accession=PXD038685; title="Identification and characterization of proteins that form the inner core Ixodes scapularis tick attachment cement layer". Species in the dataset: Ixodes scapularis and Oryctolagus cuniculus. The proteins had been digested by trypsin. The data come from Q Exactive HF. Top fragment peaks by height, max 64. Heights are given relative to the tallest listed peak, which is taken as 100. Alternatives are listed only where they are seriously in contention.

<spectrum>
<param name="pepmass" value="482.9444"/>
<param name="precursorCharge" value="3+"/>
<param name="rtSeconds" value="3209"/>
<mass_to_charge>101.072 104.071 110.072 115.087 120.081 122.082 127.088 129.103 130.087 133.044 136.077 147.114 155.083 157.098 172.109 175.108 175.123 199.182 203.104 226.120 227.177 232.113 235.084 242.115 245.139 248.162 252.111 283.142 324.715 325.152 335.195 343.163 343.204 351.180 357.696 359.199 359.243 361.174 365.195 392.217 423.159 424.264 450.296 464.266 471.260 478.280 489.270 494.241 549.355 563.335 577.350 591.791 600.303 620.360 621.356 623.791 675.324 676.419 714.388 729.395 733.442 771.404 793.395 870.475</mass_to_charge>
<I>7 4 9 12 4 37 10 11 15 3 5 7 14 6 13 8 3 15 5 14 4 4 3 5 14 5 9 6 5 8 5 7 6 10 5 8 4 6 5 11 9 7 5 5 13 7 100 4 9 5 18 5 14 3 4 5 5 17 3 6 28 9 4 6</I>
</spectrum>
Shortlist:
#1 LLNHVVGPQPGSTK (confidence 99%)
Modifications: none; Elemental formula: C64H107N19O19; Monoisotopic mass: 1445.7991 Da; Matched intensity: 68%; Bonds covered: 10 of 13; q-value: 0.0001; Neutral mass: 1445.811 Da
Ion assignments:
101.07 → Imm-Q
110.07 → Imm-H
127.09 → internal GP-CO
129.10 → y1-H2O
130.09 → y1-NH3
147.11 → y1
155.08 → internal GP
157.10 → internal VG
199.18 → a2
226.12 → internal PQ
227.18 → b2
242.12 → internal PGS
245.14 → y5²⁺
248.16 → y2
252.11 → internal NH
283.14 → internal GPQ
335.20 → y3
343.16 → internal PGST
351.18 → internal NHV
357.70 → y7²⁺
365.20 → internal LNH
392.22 → y4
464.27 → internal LNHV
471.26 → y5-H2O
478.28 → b4
489.27 → y5
549.36 → a5
577.35 → b5
600.30 → y6-NH3
676.42 → b6
714.39 → y7
733.44 → b7
771.40 → y8
870.48 → y9